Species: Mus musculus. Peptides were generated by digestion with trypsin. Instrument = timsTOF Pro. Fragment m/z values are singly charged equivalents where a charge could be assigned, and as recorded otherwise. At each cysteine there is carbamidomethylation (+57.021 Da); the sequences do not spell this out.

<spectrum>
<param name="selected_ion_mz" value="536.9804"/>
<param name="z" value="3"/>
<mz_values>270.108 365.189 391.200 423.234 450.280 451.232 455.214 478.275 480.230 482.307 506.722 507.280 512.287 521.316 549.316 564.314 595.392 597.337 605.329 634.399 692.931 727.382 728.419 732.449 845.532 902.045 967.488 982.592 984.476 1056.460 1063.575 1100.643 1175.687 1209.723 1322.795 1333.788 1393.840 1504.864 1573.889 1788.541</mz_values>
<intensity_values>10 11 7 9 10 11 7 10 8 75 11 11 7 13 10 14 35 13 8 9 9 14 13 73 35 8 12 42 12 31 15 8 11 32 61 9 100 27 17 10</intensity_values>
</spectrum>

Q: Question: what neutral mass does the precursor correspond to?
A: 1607.919 Da = 3 × (m/z − 1.00728).

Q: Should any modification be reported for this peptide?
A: The answer is no.

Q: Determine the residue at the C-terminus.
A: Arginine (R).

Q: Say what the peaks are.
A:
  482.307 y4
  595.392 y5 +L
  732.449 y6 +H
  845.532 y7 +L
  982.592 y8 +H
  1209.723 y10 +NI
  1322.795 y11 +L
  1393.840 y12 +A
  564.314 b10 2+
  1504.864 y13-NH3
  270.108 b3-NH3
  478.275 internal-LNIH

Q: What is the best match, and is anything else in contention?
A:
- SQALNIHLHLPLPR	99%

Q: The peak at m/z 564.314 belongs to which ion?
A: At m/z 564.314: b10 2+, corresponding to the first 10 residues (SQALNIHLHL), charge 2+.

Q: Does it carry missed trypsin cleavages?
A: Count: 0.

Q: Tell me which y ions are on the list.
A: y4, y5, y6, y7, y8, y10, y11 and y12.

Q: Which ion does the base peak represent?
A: That's y12 at m/z 1393.840, in other words the last 12 residues (ALNIHLHLPLPR), charge 1+.